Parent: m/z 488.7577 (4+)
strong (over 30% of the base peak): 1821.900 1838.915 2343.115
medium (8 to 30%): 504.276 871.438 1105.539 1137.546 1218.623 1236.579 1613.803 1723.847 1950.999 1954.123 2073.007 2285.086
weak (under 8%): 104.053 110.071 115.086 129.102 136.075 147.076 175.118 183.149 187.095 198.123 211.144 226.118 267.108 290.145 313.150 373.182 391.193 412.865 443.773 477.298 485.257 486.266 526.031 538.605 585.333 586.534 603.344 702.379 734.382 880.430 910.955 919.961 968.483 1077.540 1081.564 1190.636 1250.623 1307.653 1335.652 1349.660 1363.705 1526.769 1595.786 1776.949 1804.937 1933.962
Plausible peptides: {"LPQSYLIHEHMVITDR": 0.99}
Molecular formula: C87H138N24O25S; Explained intensity: 62%; Cleavages seen: 14 of 15; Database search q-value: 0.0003; Source protein: Integral membrane protein 2B (ITM2B, Q3T0P7); Neutral mass: 1951.002 Da; Order taken from the database: H8-E9
Annotation: 104.053 (imm(M)), 110.071 (imm(H)), 136.075 (imm(Y)), 175.118 (y1+), 183.149 (a2+), 187.095 (y3-H2O++), 198.123 (internal-PQ-CO), 211.144 (b2+), 226.118 (internal-PQ), 267.108 (internal-HE), 290.145 (y2+), 313.150 (internal-PQS), 373.182 (y3-H2O+), 391.193 (y3+), 486.266 (y4-H2O+), 504.276 (y4+), 538.605 (y13+++), 585.333 (y5-H2O+), 603.344 (y5+), 702.379 (b6+), 734.382 (y6+), 871.438 (y7+), 910.955 (y15-H2O++), 919.961 (y15++), 1081.564 (b9+), 1137.546 (y9+), 1218.623 (b10+), 1250.623 (y10+), 1349.660 (b11+), 1363.705 (y11+), 1526.769 (y12+), 1595.786 (y13-H2O+), 1613.803 (y13+), 1723.847 (y14-H2O+), 1821.900 (y15-NH3+), 1838.915 (y15+)

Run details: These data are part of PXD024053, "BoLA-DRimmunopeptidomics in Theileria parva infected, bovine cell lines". The sample was taken from Bos taurus. Cell lysis, BoLA-I depletion then BoLA-DR immunoaffinity capture (ILA-21), acid elution, RP-HPLC fractionation with odd/even pooling; nanoLC-MS/MS on PepMap C18, HCD top20 on Orbitrap Fusion Lumos or Q Exactive HF-X. Digestion: none; peptides measured without protease treatment.